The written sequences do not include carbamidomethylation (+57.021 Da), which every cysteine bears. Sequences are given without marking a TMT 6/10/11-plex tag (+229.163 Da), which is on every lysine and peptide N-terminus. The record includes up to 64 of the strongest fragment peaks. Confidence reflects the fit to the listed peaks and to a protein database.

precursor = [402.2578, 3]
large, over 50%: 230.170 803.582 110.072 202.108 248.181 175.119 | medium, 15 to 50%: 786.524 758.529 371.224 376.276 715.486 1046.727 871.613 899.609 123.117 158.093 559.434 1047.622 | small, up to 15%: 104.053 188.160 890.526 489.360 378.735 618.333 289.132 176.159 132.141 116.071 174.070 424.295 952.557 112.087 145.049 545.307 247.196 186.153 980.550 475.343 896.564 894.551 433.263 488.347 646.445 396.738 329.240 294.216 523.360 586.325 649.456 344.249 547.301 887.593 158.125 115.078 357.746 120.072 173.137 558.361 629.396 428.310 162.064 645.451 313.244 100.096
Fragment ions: y1 = 175.12 | y5 = 547.30 | y6 = 618.33 | b1++ = 294.22 | b3 = 715.49 | b4 = 786.52 | b5 = 899.61 | y1-NH3 = 158.09 | y2-NH3 = 289.13 | a1 = 559.43 | a4 = 758.53 | a5 = 871.61 | immonium M = 104.05 | immonium R-NH3 = 112.09 | whole tag = 230.17
Match: KAGALMR
Probability correct: 0.99
Other candidates: none found
Mods: only the fixed ones | Elemental formula: C47[13C]8H99N13[15N]2O12S | Calculated mass: 1203.7527 Da | Precursor error: -1.0 ppm | Matched intensity: 37% | Cleavages seen: 6 of 6 | Taxon: Homo sapiens | Residues the ladder does not order: none

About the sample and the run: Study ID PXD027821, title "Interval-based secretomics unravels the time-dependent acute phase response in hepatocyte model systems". This one is from Homo sapiens. The sample: material: secretome (cell culture supernatant). Proteins were cut into peptides with trypsin. Instrument of acquisition: Q Exactive.